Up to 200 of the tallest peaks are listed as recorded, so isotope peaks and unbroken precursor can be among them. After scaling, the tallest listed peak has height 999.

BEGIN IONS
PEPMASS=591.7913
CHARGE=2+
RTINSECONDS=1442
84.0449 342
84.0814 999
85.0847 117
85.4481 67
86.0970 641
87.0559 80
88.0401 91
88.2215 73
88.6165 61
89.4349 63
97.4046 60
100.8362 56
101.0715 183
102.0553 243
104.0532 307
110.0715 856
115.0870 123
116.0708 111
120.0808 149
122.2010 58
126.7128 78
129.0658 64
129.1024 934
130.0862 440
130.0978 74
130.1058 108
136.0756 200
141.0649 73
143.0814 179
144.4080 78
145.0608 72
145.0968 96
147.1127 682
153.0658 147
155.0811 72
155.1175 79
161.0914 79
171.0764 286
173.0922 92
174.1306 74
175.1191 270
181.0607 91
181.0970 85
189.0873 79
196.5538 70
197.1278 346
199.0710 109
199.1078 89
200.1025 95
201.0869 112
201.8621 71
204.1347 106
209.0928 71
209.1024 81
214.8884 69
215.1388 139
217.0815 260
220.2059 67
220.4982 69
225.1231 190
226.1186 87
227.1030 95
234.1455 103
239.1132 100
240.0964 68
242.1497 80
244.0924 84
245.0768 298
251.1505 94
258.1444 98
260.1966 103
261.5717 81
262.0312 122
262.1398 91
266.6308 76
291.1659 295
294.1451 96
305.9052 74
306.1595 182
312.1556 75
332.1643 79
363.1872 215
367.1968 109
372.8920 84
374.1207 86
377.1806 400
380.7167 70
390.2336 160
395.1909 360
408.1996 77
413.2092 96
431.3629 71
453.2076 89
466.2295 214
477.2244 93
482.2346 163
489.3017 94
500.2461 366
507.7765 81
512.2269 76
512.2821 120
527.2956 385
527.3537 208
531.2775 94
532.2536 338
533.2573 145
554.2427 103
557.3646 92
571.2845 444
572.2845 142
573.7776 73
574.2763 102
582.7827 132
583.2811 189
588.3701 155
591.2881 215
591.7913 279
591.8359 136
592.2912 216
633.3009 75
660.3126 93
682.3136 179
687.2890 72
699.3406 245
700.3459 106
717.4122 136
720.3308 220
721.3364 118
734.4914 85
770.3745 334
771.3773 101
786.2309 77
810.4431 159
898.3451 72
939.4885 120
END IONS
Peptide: (pyro)-QLSTAQAHTDK
Probability: 0.99
Modified residues: cyclisation to pyroglutamate on the N-terminus; Calculated mass: 1181.5677 Da; Explained intensity: 47%; Bonds covered: 9 of 10; Source protein: EBP cholestenol delta-isomerase (EBP, A0A671W8V4); Residues: 225-235; Observed mass: 1181.568 Da; Residues the ladder does not order: Q1-L2
Ion assignments: a1 (84.0449), imm. K-NH3 (84.0814), imm. K-NH3 isotope (85.0847), imm. L/I (86.0970), imm. D (88.0401), imm. Q (101.0715), imm. H (110.0715), y1-H2O (129.1024), y1-NH3 (130.0862), y1-H2O isotope (130.1058), y1 (147.1127), a2 (197.1278), b2 (225.1231), y2 (262.1398), b3-H2O (294.1451), b3 (312.1556), y3 (363.1872), y7-NH3^2 (377.1806), b4-H2O (395.1909), AQAH internal (408.1996), b5-H2O (466.2295), y4-H2O (482.2346), y4 (500.2461), y5 (571.2845), y5 isotope (572.2845), p-H2O^2 (582.7827), p-NH3^2 (583.2811), p^2 (591.7913), p^2 isotope (592.2912), y6-NH3 (682.3136), y6 (699.3406), y6 isotope (700.3459), y7 (770.3745), y7 isotope (771.3773)

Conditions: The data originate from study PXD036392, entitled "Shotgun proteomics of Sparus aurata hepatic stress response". The biological source of the sample is Sparus aurata. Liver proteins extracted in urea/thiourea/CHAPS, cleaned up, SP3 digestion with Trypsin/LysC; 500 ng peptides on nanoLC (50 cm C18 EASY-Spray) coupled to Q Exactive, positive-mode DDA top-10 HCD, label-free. Experimental condition: material: liver; trial: overcrowding; time: 54 days. Digestion enzyme: trypsin. Instrument = Q Exactive.